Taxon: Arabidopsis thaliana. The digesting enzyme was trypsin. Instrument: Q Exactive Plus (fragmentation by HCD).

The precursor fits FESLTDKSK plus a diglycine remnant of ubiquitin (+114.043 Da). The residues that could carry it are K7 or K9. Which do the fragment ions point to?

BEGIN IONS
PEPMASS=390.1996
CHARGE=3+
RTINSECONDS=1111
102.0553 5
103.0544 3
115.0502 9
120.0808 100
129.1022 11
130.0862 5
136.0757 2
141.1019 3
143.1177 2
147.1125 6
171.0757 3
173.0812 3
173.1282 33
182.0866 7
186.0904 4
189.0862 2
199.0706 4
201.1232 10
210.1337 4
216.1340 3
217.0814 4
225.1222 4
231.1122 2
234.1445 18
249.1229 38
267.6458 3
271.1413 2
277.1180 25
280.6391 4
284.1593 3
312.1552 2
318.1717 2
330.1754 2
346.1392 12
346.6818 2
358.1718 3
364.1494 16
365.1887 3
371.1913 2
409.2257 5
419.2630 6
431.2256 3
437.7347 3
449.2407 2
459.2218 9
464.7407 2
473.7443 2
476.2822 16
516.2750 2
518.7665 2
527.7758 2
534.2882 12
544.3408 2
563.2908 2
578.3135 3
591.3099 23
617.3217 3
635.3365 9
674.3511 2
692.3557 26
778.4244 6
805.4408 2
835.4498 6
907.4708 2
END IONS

The site turns out to be K7: FESLTDK[GG]SK. Judged by y1 at 147.1125 and y2 at 234.1445, the fit is to K7 and not to K9.

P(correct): 0.99
Interpreted peaks:
102.06 imm. E
120.08 imm. F
129.10 y1-H2O
130.09 y1-NH3
147.11 y1
173.13 internal SL-CO
189.09 internal ES-CO
199.07 internal ES-H2O
201.12 internal SL
216.13 y2-H2O
217.08 internal ES
234.14 y2
249.12 a2
277.12 b2
330.18 internal K[GG]S
346.14 b3-H2O
346.68 y5^2
358.17 internal DK[GG]
364.15 b3
437.73 y7-H2O^2
459.22 b4-H2O
476.28 y3
591.31 y4
674.35 y5-H2O
692.36 y5
805.44 y6